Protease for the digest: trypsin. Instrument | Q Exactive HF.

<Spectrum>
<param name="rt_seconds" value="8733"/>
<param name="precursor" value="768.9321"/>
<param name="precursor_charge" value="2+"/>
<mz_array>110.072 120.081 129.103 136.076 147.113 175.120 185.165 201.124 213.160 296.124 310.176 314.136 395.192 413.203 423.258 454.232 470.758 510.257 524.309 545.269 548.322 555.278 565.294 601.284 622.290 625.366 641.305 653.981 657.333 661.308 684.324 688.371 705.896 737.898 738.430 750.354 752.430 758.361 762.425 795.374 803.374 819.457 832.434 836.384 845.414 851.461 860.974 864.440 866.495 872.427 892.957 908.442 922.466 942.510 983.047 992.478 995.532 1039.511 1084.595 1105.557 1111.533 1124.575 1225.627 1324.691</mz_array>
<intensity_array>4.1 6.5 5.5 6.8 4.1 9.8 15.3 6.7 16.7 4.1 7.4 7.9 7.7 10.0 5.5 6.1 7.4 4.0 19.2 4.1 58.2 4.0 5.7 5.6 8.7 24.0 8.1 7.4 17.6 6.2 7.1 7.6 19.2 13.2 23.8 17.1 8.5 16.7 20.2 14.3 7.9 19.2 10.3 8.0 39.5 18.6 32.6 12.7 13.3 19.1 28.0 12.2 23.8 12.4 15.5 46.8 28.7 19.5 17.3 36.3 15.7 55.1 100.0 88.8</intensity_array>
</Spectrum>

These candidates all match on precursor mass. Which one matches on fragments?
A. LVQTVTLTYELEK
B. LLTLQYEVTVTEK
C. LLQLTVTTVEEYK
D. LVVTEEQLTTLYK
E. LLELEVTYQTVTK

LVVTEEQLTTLYK, option D. b and y ion matches: 3 for A, 1 for B, 2 for C, 12 for D and 1 for E.

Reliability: 0.99
Assignments: y1-H2O = 129.103, immonium Y = 136.076, y1 = 147.113, a2 = 185.165, b2 = 213.160, y2 = 310.176, y3 = 423.258, y4 = 524.309, y5 = 625.366, y6 = 738.430, y7 = 866.495, y8 = 995.532, y9 = 1124.575, y10 = 1225.627, y11 = 1324.691